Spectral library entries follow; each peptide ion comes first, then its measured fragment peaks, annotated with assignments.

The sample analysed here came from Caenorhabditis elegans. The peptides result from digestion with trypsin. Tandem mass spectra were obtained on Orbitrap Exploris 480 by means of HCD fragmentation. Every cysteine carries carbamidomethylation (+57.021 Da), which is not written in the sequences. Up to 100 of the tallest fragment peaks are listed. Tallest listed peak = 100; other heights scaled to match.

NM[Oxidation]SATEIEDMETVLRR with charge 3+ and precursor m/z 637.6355
(120.080,7%)
(157.716,5%)
(160.573,5%)
(170.092,17%)
(175.118,10%) (y1)
(181.060,37%)
(182.069,9%)
(198.085,11%) (b2-CH4SO)
(223.563,5%)
(262.084,27%) (b2)
(276.362,6%)
(417.615,6%)
(452.753,20%) (y7^2)
(509.004,6%)
(510.264,7%) (y8^2)
(544.604,10%)
(544.938,14%)
(574.790,13%) (y9^2)
(578.303,6%)
(598.947,7%)
(604.958,15%)
(605.280,7%)
(610.628,12%)
(631.323,19%) (y10^2)
(631.834,12%)
(695.850,20%) (y11^2)
(720.327,11%)
(746.375,52%) (y12^2)
(759.861,6%)
(781.898,49%) (y13^2)
(816.403,12%) (y14-H2O^2)
(825.408,100%) (y14^2)
(1186.003,8%)
(1594.231,8%)
Certainty: secure, 99%

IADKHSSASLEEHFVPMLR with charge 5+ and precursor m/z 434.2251
(120.080,100%) (imm. F)
(127.520,6%)
(129.102,20%)
(130.064,7%)
(130.085,9%)
(136.075,28%)
(137.512,7%)
(147.112,13%)
(153.102,8%)
(157.133,21%) (a2)
(167.092,18%)
(175.118,71%) (y1)
(178.061,14%)
(185.128,10%) (b2)
(185.164,27%)
(195.087,61%)
(201.123,19%)
(218.681,6%)
(226.153,8%)
(239.113,7%)
(244.165,18%)
(251.150,9%)
(258.649,21%) (y4^2)
(266.630,8%)
(288.201,84%) (y2)
(304.160,97%)
(308.171,23%)
(312.151,9%)
(380.687,12%)
(390.198,9%)
(403.184,9%)
(405.713,12%) (b8^2)
(419.245,40%) (y3)
(423.196,16%)
(428.293,9%)
(431.215,15%)
(436.218,12%)
(445.213,19%)
(449.227,11%) (b9^2)
(459.892,8%)
(460.225,12%)
(469.230,38%) (b13^3)
(469.560,41%) (b13^3 M+1)
(485.752,14%)
(487.208,8%)
(487.754,13%)
(489.331,7%)
(492.754,8%)
(501.749,30%)
(504.237,41%)
(506.217,37%)
(509.251,8%)
(516.294,34%) (y4)
(518.253,25%) (b14^3)
(518.925,11%)
(521.924,16%)
(529.593,12%)
(532.253,9%)
(534.926,9%) (y14^3)
(535.278,23%)
(536.273,7%)
(540.936,76%)
(541.606,18%)
(552.253,11%)
(558.790,9%)
(570.783,8%) (y9-NH3^2)
(588.263,23%)
(597.306,15%)
(599.801,9%)
(603.309,22%)
(619.301,80%)
(634.803,22%) (b12^2)
(651.307,11%)
(657.313,16%)
(657.817,19%)
(665.323,12%)
(673.348,11%)
(689.337,12%)
(701.352,11%)
(703.333,31%) (b13^2)
(713.859,28%)
(714.356,36%)
(732.389,41%)
(752.351,12%)
(756.356,16%)
(762.416,9%) (y6)
(776.864,12%) (b14^2)
(869.442,8%)
(970.497,9%)
(1268.604,10%) (b12)
(1648.884,8%)
(1946.540,8%)
(2160.860,8%)
Certainty: secure, 99%

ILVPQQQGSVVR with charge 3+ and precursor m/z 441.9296
(120.080,21%)
(129.065,11%)
(129.102,46%)
(132.824,9%)
(136.075,18%)
(144.080,73%)
(147.113,14%)
(173.460,11%)
(175.118,52%) (y1)
(181.097,11%)
(193.096,24%)
(198.124,15%) (int PQ-CO)
(199.180,79%) (a2)
(201.121,12%)
(226.117,64%) (int PQ)
(227.174,77%) (b2)
(241.690,10%)
(274.185,27%) (y2)
(276.180,24%)
(326.242,21%) (b3)
(354.176,22%) (int PQQ)
(373.254,13%) (y3)
(491.258,32%) (y9-NH3^2)
(499.767,40%) (y9^2)
(500.279,22%) (y5-NH3)
(507.283,12%)
(516.310,21%)
(517.306,100%) (y5)
(582.316,45%)
(599.346,13%)
(624.346,13%)
(628.336,24%) (y6-NH3)
(645.366,61%) (y6)
(646.384,12%)
(700.390,11%)
(756.392,19%) (y7-NH3)
(771.429,22%)
(773.418,25%) (y7)
Certainty: secure, 99%